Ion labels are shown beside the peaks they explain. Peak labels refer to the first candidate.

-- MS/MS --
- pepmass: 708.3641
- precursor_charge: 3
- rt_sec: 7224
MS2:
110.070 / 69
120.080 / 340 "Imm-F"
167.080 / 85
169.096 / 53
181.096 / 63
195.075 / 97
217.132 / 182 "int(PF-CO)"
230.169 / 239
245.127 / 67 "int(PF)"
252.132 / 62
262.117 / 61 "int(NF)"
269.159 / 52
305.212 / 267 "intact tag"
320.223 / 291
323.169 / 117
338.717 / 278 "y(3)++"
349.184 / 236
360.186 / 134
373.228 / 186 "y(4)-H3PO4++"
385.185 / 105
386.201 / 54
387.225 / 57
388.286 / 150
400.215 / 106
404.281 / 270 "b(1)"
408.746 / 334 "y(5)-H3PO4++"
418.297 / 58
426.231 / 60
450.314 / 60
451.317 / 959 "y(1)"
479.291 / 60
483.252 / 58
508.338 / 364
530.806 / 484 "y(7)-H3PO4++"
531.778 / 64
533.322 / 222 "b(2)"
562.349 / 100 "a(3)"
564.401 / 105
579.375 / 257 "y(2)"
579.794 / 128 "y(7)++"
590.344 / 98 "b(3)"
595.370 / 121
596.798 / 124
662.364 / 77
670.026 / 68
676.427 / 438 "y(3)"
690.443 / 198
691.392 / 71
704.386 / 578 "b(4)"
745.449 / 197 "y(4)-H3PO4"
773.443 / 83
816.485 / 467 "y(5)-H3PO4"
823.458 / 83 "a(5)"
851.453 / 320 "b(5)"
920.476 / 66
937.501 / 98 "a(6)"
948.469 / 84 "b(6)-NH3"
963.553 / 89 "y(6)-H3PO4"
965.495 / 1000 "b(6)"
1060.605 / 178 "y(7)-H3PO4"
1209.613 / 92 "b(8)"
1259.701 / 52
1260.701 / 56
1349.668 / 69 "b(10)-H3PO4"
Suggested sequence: [TMTpro]-VEGNFNPFAS[Phospho]PQK[TMTpro]
Confidence: very strong, 99%
Molecular formula: C81[13C]14H146N19[15N]4O29P | Theoretical neutral mass: 2122.0746 Da | Mass error: -1.9 ppm | Matched intensity: 68% | Backbone bonds with an ion: 10 of 12 | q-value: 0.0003 | Precursor neutral mass: 2122.070 Da | Order not shown by the fragments: P7-F8, A9-S10

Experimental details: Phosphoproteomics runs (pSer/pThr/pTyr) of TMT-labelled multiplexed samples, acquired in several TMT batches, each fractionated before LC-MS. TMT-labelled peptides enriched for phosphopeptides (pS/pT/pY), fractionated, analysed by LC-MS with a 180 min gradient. Recorded for this sample: fraction: 6. Peptides were generated by digestion with trypsin. Dissociation method: HCD.